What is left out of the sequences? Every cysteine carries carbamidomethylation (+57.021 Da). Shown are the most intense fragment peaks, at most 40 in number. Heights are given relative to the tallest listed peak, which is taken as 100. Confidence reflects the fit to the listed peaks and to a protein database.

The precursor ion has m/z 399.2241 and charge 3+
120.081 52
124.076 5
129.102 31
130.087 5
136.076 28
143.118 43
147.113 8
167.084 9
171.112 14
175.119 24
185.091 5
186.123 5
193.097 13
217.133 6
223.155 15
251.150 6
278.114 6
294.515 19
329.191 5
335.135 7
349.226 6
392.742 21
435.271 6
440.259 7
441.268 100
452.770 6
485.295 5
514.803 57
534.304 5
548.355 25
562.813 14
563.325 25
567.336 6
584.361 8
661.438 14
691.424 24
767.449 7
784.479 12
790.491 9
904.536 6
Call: AGYNVKQLFR
P(correct): 99%
PTMs: none | Theoretical neutral mass: 1194.6509 Da | Precursor error: -0.4 ppm | Backbone bonds with an ion: 8 of 9 | Neutral mass: 1194.650 Da | Residues whose order the peaks leave open: L8-F9
Labelled peaks:
F immonium	120.08
Y immonium	136.08
y4	563.33
y1	175.12
y5	691.42
y9^2	562.81
y6	790.49
internal-GYN	335.14
y3	435.27
y7	904.54
y7^2	452.77
y8^2	534.30

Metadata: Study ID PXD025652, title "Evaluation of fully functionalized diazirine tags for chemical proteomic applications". Sample source (organism): Homo sapiens. Protease: trypsin. Mass spectrometer Orbitrap Fusion Lumos, fragmentation HCD.